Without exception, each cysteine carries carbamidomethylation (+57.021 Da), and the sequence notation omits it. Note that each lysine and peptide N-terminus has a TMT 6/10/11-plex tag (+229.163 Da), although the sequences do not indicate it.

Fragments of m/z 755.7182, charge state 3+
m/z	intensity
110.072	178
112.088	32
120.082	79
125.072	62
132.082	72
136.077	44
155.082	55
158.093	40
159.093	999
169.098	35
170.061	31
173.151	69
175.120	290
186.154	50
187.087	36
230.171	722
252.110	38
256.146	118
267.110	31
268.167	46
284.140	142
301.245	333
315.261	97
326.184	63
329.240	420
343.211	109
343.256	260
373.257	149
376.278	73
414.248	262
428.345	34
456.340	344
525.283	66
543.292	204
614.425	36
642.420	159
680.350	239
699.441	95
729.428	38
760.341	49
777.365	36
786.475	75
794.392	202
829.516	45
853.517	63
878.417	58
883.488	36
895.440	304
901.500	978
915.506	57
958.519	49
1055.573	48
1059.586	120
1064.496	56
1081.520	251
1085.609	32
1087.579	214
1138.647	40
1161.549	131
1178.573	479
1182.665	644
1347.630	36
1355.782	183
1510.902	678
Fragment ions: 175.120 y1 +R | 343.211 y3 +PA | 414.248 y4 +A | 543.292 y5 +E | 680.350 y6 +H | 794.392 y7 +N | 895.440 y8 +T | 1081.520 y9 +W | 1178.573 y10 +P | 343.256 b1 +L | 456.340 b2 +L | 642.420 b3 +W | 699.441 b4 +G | 786.475 b5 +S | 901.500 b6 +D | 1087.579 b7 +W | 158.093 y1-NH3 | 326.184 y3-NH3 | 525.283 y5-H2O | 777.365 y7-NH3 | 878.417 y8-NH3 | 1064.496 y9-NH3 | 1161.549 y10-NH3 | 1347.630 y11-NH3 | 883.488 b6-H2O | 315.261 a1 | 428.345 a2 | 614.425 a3 | 1059.586 a7 | 169.098 AP internal | 252.110 NH internal | 256.146 WP-CO internal | 267.110 HE internal | 284.140 WP internal | 110.072 H immonium | 112.088 R-NH3 immonium | 159.093 W immonium | 230.171 whole tag
Interpretation: LLWGSDWPWTNHEAPAR
Chance of being right: 0.99
PTMs: only the fixed ones
Elemental formula: C103[13C]4H150N27[15N]O27
Precursor mass error: -0.1 ppm
Share of listed intensity explained: 69%
Bond coverage: 15 of 16
Source protein: Hydrolase (H16_B0515, Q0K3W2)
Location: 223-239
Protein's organism: Cupriavidus necator
Observed mass: 2264.133 Da
Order not shown by the fragments: P15-A16

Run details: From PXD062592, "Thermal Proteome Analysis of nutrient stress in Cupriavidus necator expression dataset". The sample comes from Cupriavidus necator H16. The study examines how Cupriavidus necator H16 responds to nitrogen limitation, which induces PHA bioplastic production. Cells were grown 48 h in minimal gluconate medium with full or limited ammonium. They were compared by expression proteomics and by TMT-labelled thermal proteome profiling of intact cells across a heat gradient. Experimental condition: strain: H16; material: cells. The protein sample was treated with trypsin for digestion. These spectra were measured on Q Exactive. Fragment peaks have been charge-reduced to 1+ wherever their charge could be determined.